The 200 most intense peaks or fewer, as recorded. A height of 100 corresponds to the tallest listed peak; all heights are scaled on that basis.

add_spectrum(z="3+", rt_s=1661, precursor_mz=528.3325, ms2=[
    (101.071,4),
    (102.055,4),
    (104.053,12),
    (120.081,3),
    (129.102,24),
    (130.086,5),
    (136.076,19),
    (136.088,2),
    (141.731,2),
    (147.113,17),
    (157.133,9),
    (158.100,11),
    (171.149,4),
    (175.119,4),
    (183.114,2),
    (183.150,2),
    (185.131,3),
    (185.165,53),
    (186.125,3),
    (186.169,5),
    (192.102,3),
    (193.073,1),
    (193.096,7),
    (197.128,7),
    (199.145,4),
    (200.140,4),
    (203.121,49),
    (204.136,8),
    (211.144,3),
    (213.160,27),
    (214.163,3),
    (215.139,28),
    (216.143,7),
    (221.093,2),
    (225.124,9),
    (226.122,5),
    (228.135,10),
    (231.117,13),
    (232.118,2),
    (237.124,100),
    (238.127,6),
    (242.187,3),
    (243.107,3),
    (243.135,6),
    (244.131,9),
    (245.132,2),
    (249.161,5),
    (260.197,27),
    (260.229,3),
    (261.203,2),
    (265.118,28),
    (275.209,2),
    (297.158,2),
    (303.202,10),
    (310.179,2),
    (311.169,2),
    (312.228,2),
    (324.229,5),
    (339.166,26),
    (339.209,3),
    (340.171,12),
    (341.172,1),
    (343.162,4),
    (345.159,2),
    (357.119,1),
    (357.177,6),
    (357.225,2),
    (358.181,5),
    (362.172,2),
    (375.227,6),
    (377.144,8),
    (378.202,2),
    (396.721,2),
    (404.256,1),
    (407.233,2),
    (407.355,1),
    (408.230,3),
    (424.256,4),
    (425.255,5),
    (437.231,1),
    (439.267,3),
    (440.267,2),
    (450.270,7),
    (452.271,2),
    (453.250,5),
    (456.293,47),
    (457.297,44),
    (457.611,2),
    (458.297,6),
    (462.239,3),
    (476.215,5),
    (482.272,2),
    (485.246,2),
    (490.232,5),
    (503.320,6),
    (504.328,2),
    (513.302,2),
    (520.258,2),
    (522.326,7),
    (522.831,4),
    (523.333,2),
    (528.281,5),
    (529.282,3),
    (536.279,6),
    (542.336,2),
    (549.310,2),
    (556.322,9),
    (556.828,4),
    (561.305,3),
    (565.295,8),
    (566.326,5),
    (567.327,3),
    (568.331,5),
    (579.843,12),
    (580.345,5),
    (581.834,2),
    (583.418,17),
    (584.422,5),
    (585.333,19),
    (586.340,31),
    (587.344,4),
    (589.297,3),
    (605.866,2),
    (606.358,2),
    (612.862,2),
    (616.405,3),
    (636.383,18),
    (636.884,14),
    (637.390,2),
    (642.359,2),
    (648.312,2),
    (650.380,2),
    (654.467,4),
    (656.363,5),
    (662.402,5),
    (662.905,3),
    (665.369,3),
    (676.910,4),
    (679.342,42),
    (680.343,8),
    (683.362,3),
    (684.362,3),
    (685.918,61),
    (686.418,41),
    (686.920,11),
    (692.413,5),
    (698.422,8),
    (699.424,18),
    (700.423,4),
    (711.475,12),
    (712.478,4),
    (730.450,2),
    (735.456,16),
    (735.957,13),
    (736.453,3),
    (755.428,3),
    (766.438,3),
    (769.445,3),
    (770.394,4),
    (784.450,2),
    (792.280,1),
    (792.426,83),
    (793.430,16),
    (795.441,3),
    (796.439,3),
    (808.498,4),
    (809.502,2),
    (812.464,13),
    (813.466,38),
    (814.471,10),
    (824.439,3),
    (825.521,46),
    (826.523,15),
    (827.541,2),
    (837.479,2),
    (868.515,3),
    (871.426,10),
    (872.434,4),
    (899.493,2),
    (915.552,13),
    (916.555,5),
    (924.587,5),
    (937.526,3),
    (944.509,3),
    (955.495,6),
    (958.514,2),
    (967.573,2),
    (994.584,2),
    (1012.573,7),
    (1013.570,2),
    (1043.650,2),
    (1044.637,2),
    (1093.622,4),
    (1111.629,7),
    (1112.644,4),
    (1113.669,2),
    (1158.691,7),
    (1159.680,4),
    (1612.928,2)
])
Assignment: IVVLDKGELIKDIK
Chance of being right: 0.99
Also possible: none in contention
Mods: none; Mass error: +3.2 ppm; Backbone bonds with an ion: 11 of 13; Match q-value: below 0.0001; Protein: ABC transporter related protein (Celly_1383, F0RHU6); Protein positions: 203-216; Protein's organism: Cellulophaga lytica; Precursor neutral mass: 1581.976 Da; Order not shown by the fragments: G7-L9
What each peak is:
ion	m/z
Imm-E	102.055
y1-H2O	129.102
y1-NH3	130.086
y1	147.113
a2	185.165
a2 isotope	186.169
b2	213.160
b2 isotope	214.163
y2-H2O	242.187
y2	260.197
y2 isotope	261.203
b3	312.228
y3	375.227
y12³⁺	457.611
y4	503.320
y4 isotope	504.328
y9²⁺	522.326
y9²⁺ isotope	522.831
y9²⁺ 2nd isotope	523.333
y10²⁺	579.843
y10²⁺ isotope	580.345
y5	616.405
y11²⁺	636.383
y11²⁺ isotope	636.884
y11²⁺ 2nd isotope	637.390
b12²⁺	662.402
b12²⁺ isotope	662.905
y12-H2O²⁺	676.910
y12²⁺	685.918
y12²⁺ isotope	686.418
y12²⁺ 2nd isotope	686.920
y6-H2O	711.475
y6-H2O isotope	712.478
y13²⁺	735.456
y13²⁺ isotope	735.957
y13²⁺ 2nd isotope	736.453
b8-NH3	837.479
y8	915.552
y8 isotope	916.555
b9	967.573
y9	1043.650
Apparently also in the isolation window: TYINDFVGK, 2+, precursor 528.77. Ions: y2 204.136, b2 265.118, y3 303.202, b3 378.202, y4 450.270, y6 679.342, y7 792.426, y8 955.495

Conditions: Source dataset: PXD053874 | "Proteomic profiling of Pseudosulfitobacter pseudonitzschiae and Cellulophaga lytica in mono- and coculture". The study's record names Cellulophaga lytica and Pseudosulfitobacter pseudonitzschiae. Conditions of this sample: material: cells from agar colonies; medium: RMAR agar (1.2% agar). The protease used was trypsin. Mass spectrometer Orbitrap Exploris 480, fragmentation HCD.